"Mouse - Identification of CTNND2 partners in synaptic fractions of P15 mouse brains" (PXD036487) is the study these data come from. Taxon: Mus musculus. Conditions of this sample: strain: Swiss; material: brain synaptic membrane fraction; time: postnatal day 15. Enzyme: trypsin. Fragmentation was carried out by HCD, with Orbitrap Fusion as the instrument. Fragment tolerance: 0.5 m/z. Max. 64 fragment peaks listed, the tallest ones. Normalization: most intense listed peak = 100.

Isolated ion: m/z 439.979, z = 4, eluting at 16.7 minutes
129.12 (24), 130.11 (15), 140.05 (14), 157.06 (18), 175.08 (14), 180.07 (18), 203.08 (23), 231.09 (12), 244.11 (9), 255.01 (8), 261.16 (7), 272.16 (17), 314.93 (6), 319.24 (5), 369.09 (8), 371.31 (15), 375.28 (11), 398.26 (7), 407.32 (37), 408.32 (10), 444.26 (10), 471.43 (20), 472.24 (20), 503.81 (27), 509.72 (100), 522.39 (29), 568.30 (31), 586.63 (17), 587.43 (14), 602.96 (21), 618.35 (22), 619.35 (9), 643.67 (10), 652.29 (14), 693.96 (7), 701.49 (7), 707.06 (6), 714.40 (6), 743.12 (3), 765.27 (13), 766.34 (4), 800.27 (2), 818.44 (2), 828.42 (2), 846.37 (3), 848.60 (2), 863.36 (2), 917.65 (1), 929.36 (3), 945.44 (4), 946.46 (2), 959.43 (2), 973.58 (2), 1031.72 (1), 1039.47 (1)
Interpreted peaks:
mz,ion
175.08,y1+ +R
272.16,y2+ +P
371.31,y3+ +V
714.40,y6+ +ELT
973.58,y9+ +GSD
509.72,y14+++
231.09,b2+ +TE
314.93,b6++
522.39,b10++
586.63,b11++ +E
693.96,b13++ +LT
157.06,y1-H2O+
568.30,y5-NH3+
203.08,a2+
472.24,y4+ or b5+
643.67,y11++ or b12++
ID: TEPSGRRGSDELTVPR (confidence 99%)
Modified residues: none | Intensity explained: 47% | Bonds covered: 8 of 15 | Source protein: SRC kinase signaling inhibitor 1 (Srcin1, Q9QWI6) | Position in protein: 1046-1061 | Protein's organism: Mus musculus | Neutral mass: 1755.887 Da